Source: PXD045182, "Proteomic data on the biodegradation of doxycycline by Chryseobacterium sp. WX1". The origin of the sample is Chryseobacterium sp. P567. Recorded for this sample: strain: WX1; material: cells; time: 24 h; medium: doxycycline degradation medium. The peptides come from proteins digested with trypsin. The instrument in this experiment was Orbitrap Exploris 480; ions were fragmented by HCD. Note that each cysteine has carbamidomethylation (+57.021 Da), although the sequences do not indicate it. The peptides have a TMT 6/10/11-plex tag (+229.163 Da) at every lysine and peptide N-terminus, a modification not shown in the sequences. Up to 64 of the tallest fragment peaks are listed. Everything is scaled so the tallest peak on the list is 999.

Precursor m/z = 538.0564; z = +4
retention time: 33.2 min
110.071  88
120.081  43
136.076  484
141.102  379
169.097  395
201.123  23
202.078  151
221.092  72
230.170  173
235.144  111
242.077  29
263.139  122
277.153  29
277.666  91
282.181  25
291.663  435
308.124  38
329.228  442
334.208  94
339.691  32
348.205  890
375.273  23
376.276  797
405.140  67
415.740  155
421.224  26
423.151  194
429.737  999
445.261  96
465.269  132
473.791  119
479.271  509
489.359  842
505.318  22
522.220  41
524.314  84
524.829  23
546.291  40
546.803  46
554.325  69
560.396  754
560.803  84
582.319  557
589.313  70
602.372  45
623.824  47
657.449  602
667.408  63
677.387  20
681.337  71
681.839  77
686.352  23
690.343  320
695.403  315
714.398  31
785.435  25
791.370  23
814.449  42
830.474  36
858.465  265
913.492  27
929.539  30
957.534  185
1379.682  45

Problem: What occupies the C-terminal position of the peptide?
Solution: K, lysine.

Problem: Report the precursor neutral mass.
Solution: Mass (neutral) 2148.196 Da, computed as (m/z − 1.00728) × 4.

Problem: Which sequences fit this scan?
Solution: {"TNHLYVYGSDIPAIK": 0.99}

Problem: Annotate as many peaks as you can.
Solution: 110.071 H immonium; 136.076 Y immonium; 141.102 int PA-CO; 169.097 int PA; 221.092 int YG; 230.170 whole tag; 235.144 int YV-CO; 263.139 int YV; 277.153 int LY; 282.181 int IPA; 291.663 b3++; 308.124 int YGS; 329.228 y4++; 339.691 b4-NH3++; 348.205 b4++; 376.276 y1; 421.224 b5-NH3++; 423.151 int YGSD; 429.737 b5++; 445.261 b2; 479.271 b6++; 489.359 y2; 554.325 a3; 560.396 y3; 560.803 b7++; 582.319 b3; 589.313 b8++; 623.824 b9-H2O++; 657.449 y4; 667.408 a4; 677.387 b4-H2O; 681.337 b10-H2O++; 681.839 b10-H2O++ isotope; 690.343 b10++; 695.403 b4; 830.474 a5; 858.465 b5; 929.539 a6; 957.534 b6; 1379.682 b10

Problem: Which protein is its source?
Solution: Glycerol-3-phosphate dehydrogenase/oxidase (EU348_12305, A0A411DNH3, Chryseobacterium indologenes), residues 415 to 429.

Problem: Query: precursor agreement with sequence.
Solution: The computed m/z is 538.0569; the error is therefore -0.9 ppm.

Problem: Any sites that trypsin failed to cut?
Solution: The peptide contains none.